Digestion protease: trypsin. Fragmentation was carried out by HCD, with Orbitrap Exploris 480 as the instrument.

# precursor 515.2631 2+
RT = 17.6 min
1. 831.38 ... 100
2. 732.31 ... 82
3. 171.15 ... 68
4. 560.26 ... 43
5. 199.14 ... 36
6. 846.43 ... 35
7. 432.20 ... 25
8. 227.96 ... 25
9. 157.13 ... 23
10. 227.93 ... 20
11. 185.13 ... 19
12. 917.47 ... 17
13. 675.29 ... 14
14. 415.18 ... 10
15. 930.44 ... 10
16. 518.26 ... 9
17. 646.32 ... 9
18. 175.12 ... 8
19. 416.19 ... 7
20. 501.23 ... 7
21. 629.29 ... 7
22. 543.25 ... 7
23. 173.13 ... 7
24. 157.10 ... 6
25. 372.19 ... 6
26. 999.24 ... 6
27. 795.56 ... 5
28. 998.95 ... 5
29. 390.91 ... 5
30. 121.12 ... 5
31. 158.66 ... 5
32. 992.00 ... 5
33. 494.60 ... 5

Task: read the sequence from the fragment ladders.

Precursor (2+) at m/z 515.2631: neutral mass 1028.512 Da.

y series, C-terminal residue first, counted from water plus a proton (19.018):
y1 175.12: +156.10 = R
y3 432.20: +257.08 = a mass that would fit C(+57.02) + P
y4 560.26: +128.06 = Q
y5 675.29: +115.03 = D
y6 732.31: +57.02 = G
y7 831.38: +99.07 = V
y8 930.44: +99.06 = V
Last y -> MH+ (whole peptide): 99.08 = V

What the steps support is VVVGDQ[257.08 Da]R; they leave the rest open.

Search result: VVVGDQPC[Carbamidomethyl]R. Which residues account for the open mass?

- PC[Carbamidomethyl]: calculated 257.083, observed 257.08
Total: 1028.507 Da calculated, 1028.512 Da from the precursor.

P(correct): 0.99
Fragment matches:
157.10: internal VG
171.15: a2
175.12: y1
199.14: b2
415.18: y3-NH3
416.19: y7^2
432.20: y3
560.26: y4
675.29: y5
732.31: y6
831.38: y7
930.44: y8